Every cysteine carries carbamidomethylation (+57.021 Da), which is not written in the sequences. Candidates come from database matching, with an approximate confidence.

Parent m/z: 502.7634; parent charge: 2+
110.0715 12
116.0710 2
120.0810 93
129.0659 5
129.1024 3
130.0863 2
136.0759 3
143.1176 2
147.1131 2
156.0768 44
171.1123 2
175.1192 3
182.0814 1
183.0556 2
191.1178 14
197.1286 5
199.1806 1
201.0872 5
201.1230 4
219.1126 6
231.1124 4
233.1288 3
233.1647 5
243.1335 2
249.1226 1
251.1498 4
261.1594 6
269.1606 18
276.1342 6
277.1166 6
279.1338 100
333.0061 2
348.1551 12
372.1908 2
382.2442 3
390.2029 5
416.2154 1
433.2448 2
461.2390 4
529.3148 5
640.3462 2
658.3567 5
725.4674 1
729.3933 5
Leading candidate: GAFAEFLLH
Assignment confidence: 0.99
Mods: none
Chemical formula: C49H69N11O12
Calculated monoisotopic mass: 1003.5127 Da
Error: -0.5 ppm
Share of listed intensity explained: 65%
Cleavages seen: 7 of 8
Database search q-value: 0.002
Precursor neutral mass: 1003.512 Da
Cleavage: one end was not made by the enzyme
Fragment matches:
110.0715 12 imm H
116.0710 2 none
120.0810 93 imm F
129.0659 5 b2
129.1024 3 none
130.0863 2 none
136.0759 3 none
143.1176 2 none
147.1131 2 none
156.0768 44 y1
171.1123 2 none
175.1192 3 none
182.0814 1 none
183.0556 2 none
191.1178 14 int. AF-CO
197.1286 5 none
199.1806 1 none
201.0872 5 int. AE
201.1230 4 none
219.1126 6 int. AF
231.1124 4 none
233.1288 3 none
233.1647 5 int. FL-CO
243.1335 2 none
249.1226 1 int. EF-CO
251.1498 4 y2-H2O
261.1594 6 int. FL
269.1606 18 y2
276.1342 6 b3
277.1166 6 int. EF
279.1338 100 none
333.0061 2 none
348.1551 12 int. FAE
372.1908 2 int. EFL-H2O
382.2442 3 y3
390.2029 5 int. EFL
416.2154 1 none
433.2448 2 none
461.2390 4 int. AEFL
529.3148 5 y4
640.3462 2 y5-H2O
658.3567 5 y5
725.4674 1 none
729.3933 5 y6

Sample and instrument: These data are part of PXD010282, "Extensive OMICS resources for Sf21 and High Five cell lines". Species in the dataset: Spodoptera frugiperda and Trichoplusia ni. Digestion of the proteins employed trypsin. The peak lists were processed by MaxQuant, which moves fragments of known charge to their 1+ m/z.